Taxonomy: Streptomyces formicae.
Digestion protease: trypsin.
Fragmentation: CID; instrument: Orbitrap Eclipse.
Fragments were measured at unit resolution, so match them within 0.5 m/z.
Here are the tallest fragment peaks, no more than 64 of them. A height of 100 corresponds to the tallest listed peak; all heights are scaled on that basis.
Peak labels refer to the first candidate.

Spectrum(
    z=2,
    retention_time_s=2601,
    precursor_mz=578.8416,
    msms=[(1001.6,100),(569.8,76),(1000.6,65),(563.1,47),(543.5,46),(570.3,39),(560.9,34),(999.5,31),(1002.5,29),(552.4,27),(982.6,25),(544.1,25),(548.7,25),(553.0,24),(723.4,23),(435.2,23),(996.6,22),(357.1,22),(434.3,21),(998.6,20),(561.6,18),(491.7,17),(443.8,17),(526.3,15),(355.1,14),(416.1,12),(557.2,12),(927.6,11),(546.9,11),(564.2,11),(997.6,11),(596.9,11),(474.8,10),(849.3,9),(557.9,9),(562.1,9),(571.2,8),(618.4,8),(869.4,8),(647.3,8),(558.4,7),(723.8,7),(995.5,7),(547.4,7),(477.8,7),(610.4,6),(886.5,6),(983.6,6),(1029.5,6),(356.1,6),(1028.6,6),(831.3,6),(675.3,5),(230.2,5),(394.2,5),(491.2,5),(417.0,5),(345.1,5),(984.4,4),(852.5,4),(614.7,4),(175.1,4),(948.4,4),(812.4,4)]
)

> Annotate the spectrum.
y1 175.1 | y3 345.1 | b1 434.3 | b2 547.4 | precursor-H2O^2 569.8 | y6 610.4 | b3 618.4 | a4 647.3 | b4 675.3 | y7 723.4 | b5 812.4 | b6 869.4 | b7 982.6 | b7 M+1 983.6

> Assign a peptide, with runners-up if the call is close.
1) (tmtpro)-ELAGHGIR | 99%